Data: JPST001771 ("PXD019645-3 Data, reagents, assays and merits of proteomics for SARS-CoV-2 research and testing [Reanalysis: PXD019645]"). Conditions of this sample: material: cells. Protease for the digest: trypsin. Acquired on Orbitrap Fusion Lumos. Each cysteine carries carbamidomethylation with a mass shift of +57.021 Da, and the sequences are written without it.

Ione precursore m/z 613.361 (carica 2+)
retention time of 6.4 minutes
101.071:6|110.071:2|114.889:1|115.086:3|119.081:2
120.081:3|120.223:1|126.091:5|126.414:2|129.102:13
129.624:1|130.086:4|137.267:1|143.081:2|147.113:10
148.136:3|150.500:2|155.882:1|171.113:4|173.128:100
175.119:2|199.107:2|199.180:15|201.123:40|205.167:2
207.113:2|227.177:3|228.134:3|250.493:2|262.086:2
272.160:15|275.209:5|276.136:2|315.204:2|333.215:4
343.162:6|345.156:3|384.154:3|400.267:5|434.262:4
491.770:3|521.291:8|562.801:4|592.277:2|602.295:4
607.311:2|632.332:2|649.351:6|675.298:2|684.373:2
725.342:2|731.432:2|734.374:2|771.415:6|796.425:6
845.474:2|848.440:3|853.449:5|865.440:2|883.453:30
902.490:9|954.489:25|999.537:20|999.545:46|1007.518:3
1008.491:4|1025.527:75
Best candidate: LLPGNDVEIKK, probability 99%
Modifications: none
Elemental formula: C55H96N14O17
Monoisotopic mass: 1224.7078 Da
Intensity explained: 20%
Backbone bonds with an ion: 6 of 10
Residues whose order the peaks leave open: D6-I9
Fragment matches: y1 = 147.113 | y2 = 275.209 | y6 = 731.432 | y7 = 845.474 | y8 = 902.490 | y9 = 999.545 | b2 = 227.177 | y1-H2O = 129.102 | y1-NH3 = 130.086 | y9-NH3 2+ = 491.770 | a2 = 199.180